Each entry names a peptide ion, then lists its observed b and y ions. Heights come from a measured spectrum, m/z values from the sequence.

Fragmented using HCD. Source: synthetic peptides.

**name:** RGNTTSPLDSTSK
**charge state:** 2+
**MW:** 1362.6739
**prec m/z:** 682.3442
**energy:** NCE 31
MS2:
147.113 | 30 [y1]
234.145 | 53 [y2]
335.193 | 22 [y3]
357.680 | 2 [b7++]
422.225 | 69 [y4]
429.220 | 2 [b4]
471.736 | 9 [b9++]
515.252 | 6 [b10++]
530.268 | 12 [b5]
537.251 | 17 [y5]
617.300 | 59 [b6]
747.388 | 23 [y7]
827.437 | 25 [b8]
834.420 | 5 [y8]
942.464 | 100 [b9]
1029.496 | 20 [b10]
1130.544 | 37 [b11]
1207.580 | 2 [y12]
1217.576 | 28 [b12]

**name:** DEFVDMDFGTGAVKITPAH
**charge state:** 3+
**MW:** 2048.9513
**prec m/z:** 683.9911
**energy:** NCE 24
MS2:
156.077 | 43 [y1]
245.077 | 47 [b2]
324.167 | 11 [y3]
392.145 | 44 [b3]
491.214 | 13 [b4]
526.298 | 10 [y11++]
599.833 | 13 [y12++]
657.346 | 23 [y13++]
722.866 | 14 [y14++]
780.380 | 100 [y15++]
829.914 | 53 [y16++]
903.448 | 34 [y17++]
912.430 | 16 [b17++]

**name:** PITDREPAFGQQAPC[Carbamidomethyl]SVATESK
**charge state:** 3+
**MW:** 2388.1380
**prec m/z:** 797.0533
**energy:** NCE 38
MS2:
147.113 | 28 [y1]
211.144 | 45 [b2]
234.145 | 56 [y2]
356.685 | 7 [b6++]
363.187 | 11 [y3]
405.211 | 10 [b7++]
440.730 | 12 [b8++]
464.235 | 42 [y4]
489.732 | 23 [y9++]
514.264 | 10 [b9++]
535.272 | 72 [y5]
542.775 | 6 [b10++]
583.320 | 15 [b5]
606.804 | 19 [b11++]
634.341 | 19 [y6]
712.362 | 37 [b6]
721.373 | 41 [y7]
880.452 | 59 [b8]
978.456 | 100 [y9]
1027.521 | 32 [b9]
1049.493 | 20 [y10]
1084.542 | 43 [b10]
1212.601 | 28 [b11]
1411.696 | 10 [b13]

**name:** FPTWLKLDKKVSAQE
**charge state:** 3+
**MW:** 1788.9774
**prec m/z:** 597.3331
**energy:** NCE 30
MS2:
148.060 | 71 [y1]
245.128 | 21 [b2]
276.119 | 8 [y2]
346.176 | 10 [b3]
347.156 | 4 [y3]
395.227 | 4 [y7++]
452.740 | 4 [y8++]
501.276 | 3 [b8++]
509.282 | 4 [y9++]
532.255 | 5 [b4]
565.324 | 4 [b9++]
573.330 | 6 [y10++]
629.872 | 15 [y11++]
661.352 | 5 [y6]
722.912 | 44 [y12++]
757.940 | 14 [b13++]
773.434 | 100 [b6]
773.435 | 100 [y13++]
789.446 | 23 [y7]
821.962 | 92 [y14++]
821.969 | 92 [b14++]
904.473 | 6 [y8]
1001.545 | 4 [b8]
1017.557 | 9 [y9]
1145.652 | 6 [y10]